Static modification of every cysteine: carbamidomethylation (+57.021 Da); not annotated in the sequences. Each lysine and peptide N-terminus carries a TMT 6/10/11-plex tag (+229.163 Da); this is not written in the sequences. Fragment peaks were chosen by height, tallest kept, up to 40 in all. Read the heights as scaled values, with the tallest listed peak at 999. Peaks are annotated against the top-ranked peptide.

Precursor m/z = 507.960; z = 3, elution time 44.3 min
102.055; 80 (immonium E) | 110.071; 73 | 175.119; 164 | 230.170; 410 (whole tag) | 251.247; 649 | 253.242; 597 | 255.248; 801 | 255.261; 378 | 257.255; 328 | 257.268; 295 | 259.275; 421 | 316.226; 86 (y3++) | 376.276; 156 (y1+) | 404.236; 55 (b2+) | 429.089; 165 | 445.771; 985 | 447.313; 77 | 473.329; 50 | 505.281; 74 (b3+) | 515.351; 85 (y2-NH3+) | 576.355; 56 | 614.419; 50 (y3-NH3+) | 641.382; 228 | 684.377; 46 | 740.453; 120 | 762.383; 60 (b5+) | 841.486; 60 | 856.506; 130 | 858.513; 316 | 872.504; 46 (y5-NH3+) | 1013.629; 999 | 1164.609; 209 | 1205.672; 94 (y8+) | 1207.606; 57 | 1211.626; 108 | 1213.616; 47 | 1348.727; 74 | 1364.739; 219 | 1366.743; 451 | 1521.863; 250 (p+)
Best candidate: SSTQEEVRK (prob. 90%)
Modified residues: only the fixed ones; Chemical formula: C58[13C]8H114N16[15N]2O22; Bond coverage: 6 of 8; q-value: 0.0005; Protein: Cofilin 2 (muscle) (A0A3Q2CLJ7); Neutral mass: 1520.858 Da

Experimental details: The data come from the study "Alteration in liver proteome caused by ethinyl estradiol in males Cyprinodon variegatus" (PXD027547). Sample organism: Cyprinodon variegatus. Sample details: run type: fraction series; material: liver; sex: male; TMT mix: 5 ethinyl estradiol 100 ng/L pools and 5 solvent control (DMSO) pools; time: 7 days exposure. Proteolysis: trypsin. The data come from LTQ Orbitrap Elite.